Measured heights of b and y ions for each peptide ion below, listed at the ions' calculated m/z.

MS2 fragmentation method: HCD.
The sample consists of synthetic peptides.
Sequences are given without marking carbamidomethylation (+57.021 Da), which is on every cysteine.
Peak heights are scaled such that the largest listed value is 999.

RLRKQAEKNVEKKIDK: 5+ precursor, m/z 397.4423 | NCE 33
BEGIN PEAKS
(147.113,525) y1
(188.116,20) y3(2+)
(213.650,72) b3(2+)
(251.833,14) b6(3+)
(252.163,81) y4(2+)
(262.140,790) y2
(270.192,35) b2
(277.698,122) b4(2+)
(287.180,28) y7(3+)
(294.847,27) b7(3+)
(316.211,113) y5(2+)
(337.545,187) b8(3+)
(341.727,197) b5(2+)
(367.892,17) y9(3+)
(375.224,589) y3
(375.560,411) b9(3+)
(377.246,182) b6(2+)
(380.732,70) y6(2+)
(408.583,92) b10(3+)
(430.266,216) y7(2+)
(441.767,999) b7(2+)
(451.597,42) b11(3+)
(487.287,143) y8(2+)
(494.295,79) b12(3+)
(503.319,315) y4
(505.815,854) b8(2+)
(536.993,41) b13(3+)
(551.335,34) y9(2+)
(562.836,328) b9(2+)
(574.688,16) b14(3+)
(612.370,42) b10(2+)
(631.414,155) y5
(676.891,130) b11(2+)
(740.939,39) b12(2+)
(760.456,164) y6
(859.525,18) y7
(882.527,15) b7
END PEAKS

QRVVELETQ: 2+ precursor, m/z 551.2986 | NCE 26
BEGIN PEAKS
(147.076,611) y1
(248.124,762) y2
(285.167,26) b2
(306.677,12) b5(2+)
(363.219,25) b6(2+)
(377.167,45) y3
(384.235,24) b3
(427.740,75) b7(2+)
(478.264,91) b8(2+)
(483.304,150) b4
(490.251,32) y4
(612.346,242) b5
(619.293,22) y5
(718.362,6) y6
(725.430,358) b6
(854.473,999) b7
(955.521,461) b8
END PEAKS

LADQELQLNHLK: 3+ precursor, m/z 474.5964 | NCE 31
BEGIN PEAKS
(147.113,892) y1
(185.128,583) b2
(260.197,379) y2
(397.256,197) y3
(428.214,130) b4
(497.788,172) y8(2+)
(511.299,421) y4
(557.257,328) b5
(561.817,292) y9(2+)
(619.330,826) y10(2+)
(624.383,695) y5
(638.338,139) b11(2+)
(654.849,999) y11(2+)
(752.441,603) y6
(865.525,514) y7
(994.568,284) y8
END PEAKS

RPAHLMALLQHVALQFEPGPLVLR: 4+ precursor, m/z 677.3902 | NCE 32
BEGIN PEAKS
(175.119,93) y1
(288.203,44) y2
(299.208,161) y5(2+)
(353.694,46) b6(2+)
(376.245,393) y7(2+)
(389.213,89) b7(2+)
(445.755,72) b8(2+)
(456.596,61) b12(3+)
(462.257,74) b4
(480.275,144) b13(3+)
(560.656,50) b15(3+)
(566.326,45) b10(2+)
(597.408,161) y5
(634.856,285) b11(2+)
(654.430,263) y6
(684.390,218) b12(2+)
(719.909,370) b13(2+)
(751.482,999) y7
(776.451,318) b14(2+)
(840.480,539) b15(2+)
(880.525,68) y8
(914.014,109) b16(2+)
(978.535,162) b17(2+)
(1027.594,58) y9
(1131.646,100) b10
(1367.773,46) b12
END PEAKS

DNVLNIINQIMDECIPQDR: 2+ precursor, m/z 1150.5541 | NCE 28
BEGIN PEAKS
(175.119,39) y1
(230.077,149) b2
(329.146,177) b3
(515.257,999) y4
(556.273,61) b5
(669.357,229) b6
(788.372,59) y6
(1024.542,40) b9
(1032.442,123) y8
(1163.482,159) y9
(1276.566,112) y10
(1404.625,44) y11
(1518.667,156) y12
END PEAKS

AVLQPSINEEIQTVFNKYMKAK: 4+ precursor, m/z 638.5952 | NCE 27
BEGIN PEAKS
(147.113,24) y1
(171.113,361) b2
(218.150,43) y2
(284.197,178) b3
(441.747,13) y7(2+)
(453.248,16) y11(3+)
(477.285,21) y4
(490.943,37) y12(3+)
(515.281,63) y8(2+)
(564.815,59) y9(2+)
(596.340,95) b6
(614.985,18) y15(3+)
(615.339,242) y10(2+)
(640.349,36) y5
(679.368,439) y11(2+)
(709.424,66) b7
(714.042,999) y18(3+)
(735.911,360) y12(2+)
(756.728,15) y19(3+)
(768.444,14) y6
(800.432,313) y13(2+)
(823.467,53) b8
(864.953,211) y14(2+)
(882.487,26) y7
(921.975,317) y15(2+)
(952.510,55) b9
(978.517,82) y16(2+)
(1022.033,70) y17(2+)
(1029.555,53) y8
(1070.559,287) y18(2+)
(1081.552,65) b10
(1128.623,23) y9
(1229.671,20) y10
END PEAKS

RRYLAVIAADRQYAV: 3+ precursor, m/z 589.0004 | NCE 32
BEGIN PEAKS
(118.086,213) y1
(157.108,49) b2(2+)
(189.123,198) y2
(238.640,35) b3(2+)
(295.182,76) b4(2+)
(330.701,302) b5(2+)
(352.187,26) y3
(380.235,611) b6(2+)
(436.777,666) b7(2+)
(472.295,481) b8(2+)
(507.814,177) b9(2+)
(565.327,740) b10(2+)
(636.346,299) y5
(643.378,534) b11(2+)
(660.394,63) b5
(707.407,34) b12(2+)
(751.373,164) y6
(759.462,181) b6
(788.939,117) b13(2+)
(804.946,28) y14(2+)
(822.410,585) y7
(824.458,150) b14(2+)
(872.547,41) b7
(893.448,999) y8
(1006.532,378) y9
(1105.600,121) y10
(1176.637,37) y11
END PEAKS

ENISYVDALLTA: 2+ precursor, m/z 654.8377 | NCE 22
BEGIN PEAKS
(191.103,999) y2
(244.093,94) b2
(304.187,190) y3
(357.177,115) b3
(706.341,179) b6
(892.405,222) b8
(1005.489,600) b9
(1118.573,435) b10
END PEAKS

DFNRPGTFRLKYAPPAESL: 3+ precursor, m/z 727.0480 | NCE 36
BEGIN PEAKS
(132.102,615) y1
(219.134,999) y2
(263.103,68) b2
(344.164,5) b6(2+)
(348.177,31) y3
(377.146,14) b3
(419.214,10) y4
(516.266,73) y5
(533.247,196) b4
(602.815,16) b10(2+)
(613.319,252) y6
(666.862,106) b11(2+)
(684.356,29) y7
(748.394,146) b12(2+)
(775.422,78) y14(2+)
(783.912,457) b13(2+)
(823.949,32) y15(2+)
(832.439,211) b14(2+)
(880.965,62) b15(2+)
(916.484,243) b16(2+)
(959.021,67) y17(2+)
(981.005,412) b17(2+)
(1024.521,44) b18(2+)
(1204.622,21) b10
END PEAKS

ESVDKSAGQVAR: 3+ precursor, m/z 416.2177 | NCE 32
BEGIN PEAKS
(173.116,32) y3(2+)
(175.119,421) y1
(217.082,45) b2
(237.145,18) y4(2+)
(246.156,666) y2
(345.224,968) y3
(408.738,240) y8(2+)
(466.251,330) y9(2+)
(473.283,271) y4
(515.786,99) y10(2+)
(530.305,687) y5
(559.302,86) y11(2+)
(601.342,421) y6
(688.374,999) y7
(816.469,82) y8
(931.496,103) y9
END PEAKS

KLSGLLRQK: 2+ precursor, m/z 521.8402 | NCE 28
BEGIN PEAKS
(147.113,112) y1
(242.186,113) b2
(329.218,29) b3
(401.251,113) y7(2+)
(431.272,43) y3
(448.787,55) b8(2+)
(457.793,440) y8(2+)
(499.324,38) b5
(544.357,54) y4
(612.408,24) b6
(714.462,139) y6
(801.494,999) y7
(896.568,46) b8
(914.578,453) y8
END PEAKS